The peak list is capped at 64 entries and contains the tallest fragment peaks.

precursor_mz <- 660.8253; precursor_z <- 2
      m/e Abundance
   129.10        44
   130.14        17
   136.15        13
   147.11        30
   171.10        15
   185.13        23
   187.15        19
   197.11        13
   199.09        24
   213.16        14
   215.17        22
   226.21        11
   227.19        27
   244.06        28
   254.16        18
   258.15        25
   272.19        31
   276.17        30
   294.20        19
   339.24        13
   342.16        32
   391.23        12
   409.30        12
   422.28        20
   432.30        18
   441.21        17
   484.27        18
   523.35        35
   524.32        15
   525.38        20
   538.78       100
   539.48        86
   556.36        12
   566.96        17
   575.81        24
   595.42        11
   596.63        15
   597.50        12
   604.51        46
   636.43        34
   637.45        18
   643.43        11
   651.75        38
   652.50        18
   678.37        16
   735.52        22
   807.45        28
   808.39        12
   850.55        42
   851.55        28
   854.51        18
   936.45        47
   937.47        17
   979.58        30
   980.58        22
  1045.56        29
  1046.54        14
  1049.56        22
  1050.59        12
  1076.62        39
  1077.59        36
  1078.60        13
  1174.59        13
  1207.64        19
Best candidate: LGTLEEMRDEK
Match confidence: 99%
Modified residues: none
Calculated monoisotopic mass: 1319.6391 Da
Backbone bonds with an ion: 9 of 10
From protein: Myosin-4 (Myh4, Q5SX39)
Residues: 774-784
Protein's organism: Mus musculus
Cleavage: one end was not made by the enzyme
Order taken from the database: M7-R8
Peak identities:
y1-H2O+: 129.10
y1+: 147.11
b2+: 171.10
b3-H2O+: 254.16
y2-H2O+: 258.15
b3+: 272.19
y2+: 276.17
y3+: 391.23
b9++: 523.35
y8++: 525.38
y9++: 575.81
y10++: 604.51
b6+: 643.43
prec-H2O++: 651.75
y5+: 678.37
y6+: 807.45
y6+ M+1: 808.39
y7+: 936.45
y7+ M+1: 937.47
b9+: 1045.56
b9+ M+1: 1046.54
y8+: 1049.56
y8+ M+1: 1050.59
b10+: 1174.59
y10+: 1207.64

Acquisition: The sample material stems from Mus musculus. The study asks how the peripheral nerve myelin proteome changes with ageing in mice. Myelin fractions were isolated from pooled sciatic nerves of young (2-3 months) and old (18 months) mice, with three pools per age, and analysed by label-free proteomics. Sample conditions: strain: C57BL/6J; material: sciatic nerve myelin fraction (pooled nerves); extract: myelin isolated by sucrose gradient ultracentrifugation. Digestion was done with trypsin. Mass spectrometer Orbitrap Fusion Lumos, fragmentation HCD. Expect fragment mass errors of up to 0.5 m/z.